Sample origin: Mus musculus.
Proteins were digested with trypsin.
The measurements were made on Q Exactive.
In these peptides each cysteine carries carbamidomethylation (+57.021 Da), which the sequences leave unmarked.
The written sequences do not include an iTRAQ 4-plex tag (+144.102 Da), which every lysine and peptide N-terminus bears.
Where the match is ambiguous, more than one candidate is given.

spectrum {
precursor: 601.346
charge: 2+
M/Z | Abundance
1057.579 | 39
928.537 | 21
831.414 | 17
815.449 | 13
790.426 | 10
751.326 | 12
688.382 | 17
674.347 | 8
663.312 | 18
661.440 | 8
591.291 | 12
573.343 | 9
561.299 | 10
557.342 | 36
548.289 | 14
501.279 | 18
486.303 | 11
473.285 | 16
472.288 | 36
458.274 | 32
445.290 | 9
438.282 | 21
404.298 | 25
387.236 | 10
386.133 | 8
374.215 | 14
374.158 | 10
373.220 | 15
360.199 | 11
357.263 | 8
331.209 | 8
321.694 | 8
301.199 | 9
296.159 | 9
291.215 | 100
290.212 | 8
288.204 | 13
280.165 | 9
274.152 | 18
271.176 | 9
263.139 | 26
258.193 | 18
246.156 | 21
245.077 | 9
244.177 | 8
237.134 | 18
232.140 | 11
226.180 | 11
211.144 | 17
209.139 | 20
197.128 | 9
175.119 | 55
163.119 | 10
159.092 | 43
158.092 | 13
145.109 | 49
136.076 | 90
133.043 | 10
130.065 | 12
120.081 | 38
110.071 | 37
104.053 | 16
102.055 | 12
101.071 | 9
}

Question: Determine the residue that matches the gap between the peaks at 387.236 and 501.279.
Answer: The match is asparagine (N): gap 114.043, residue mass 114.043.

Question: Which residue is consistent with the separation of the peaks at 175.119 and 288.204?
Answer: The interval measures 113.085 and matches leucine or isoleucine (L/I), residue mass 113.084.

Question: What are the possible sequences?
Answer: ELNVQWLR - 0.98

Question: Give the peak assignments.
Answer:
m/z 175.119: y1 +R
m/z 288.204: y2 +L
m/z 815.449: y6
m/z 928.537: y7 +L
m/z 274.152: b1 +E
m/z 387.236: b2 +L
m/z 501.279: b3 +N
m/z 158.092: y1-NH3
m/z 271.176: y2-NH3
m/z 246.156: a1
m/z 473.285: a3
m/z 101.071: imm. Q
m/z 102.055: imm. E
m/z 159.092: imm. W
m/z 145.109: intact tag